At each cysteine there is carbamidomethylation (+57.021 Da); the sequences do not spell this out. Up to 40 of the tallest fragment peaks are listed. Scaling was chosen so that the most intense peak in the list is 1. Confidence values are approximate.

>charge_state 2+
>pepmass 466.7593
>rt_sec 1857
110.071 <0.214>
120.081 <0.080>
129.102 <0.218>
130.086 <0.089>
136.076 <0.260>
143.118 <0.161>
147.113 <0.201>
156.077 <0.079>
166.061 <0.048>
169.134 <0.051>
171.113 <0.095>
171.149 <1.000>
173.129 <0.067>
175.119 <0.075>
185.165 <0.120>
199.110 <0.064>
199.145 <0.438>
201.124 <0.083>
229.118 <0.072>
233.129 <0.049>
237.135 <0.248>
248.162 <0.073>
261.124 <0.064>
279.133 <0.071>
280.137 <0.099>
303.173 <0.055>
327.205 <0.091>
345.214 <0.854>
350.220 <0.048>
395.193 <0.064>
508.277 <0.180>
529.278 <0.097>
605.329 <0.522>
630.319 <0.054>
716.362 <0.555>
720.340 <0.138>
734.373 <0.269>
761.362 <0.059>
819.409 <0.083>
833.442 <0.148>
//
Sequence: VVEPYPTK
Confidence in the match: 0.99
Alternative assignments: nothing close
Elemental formula: C44H69N9O13
Calculated monoisotopic mass: 931.5015 Da
Mass error: +2.7 ppm
Residues whose order the peaks leave open: none
Peak assignments: y1-H2O (129.10), y1-NH3 (130.09), Y immonium (136.08), y1 (147.11), int PT-CO (171.11), a2 (171.15), int PT (199.11), b2 (199.15), int VE-CO (201.12), int VE (229.12), int PY-CO (233.13), y2 (248.16), int PY (261.12), y3-H2O (327.21), y3 (345.21), y4 (508.28), y5 (605.33), y6-H2O (716.36), y6 (734.37), y7 (833.44)

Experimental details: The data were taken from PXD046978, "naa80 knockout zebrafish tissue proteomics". The sample is from Danio rerio. Conditions of this sample: material: gut; genotype: wild type. The peptides result from digestion with trypsin. Acquisition: HCD on Orbitrap Exploris 480.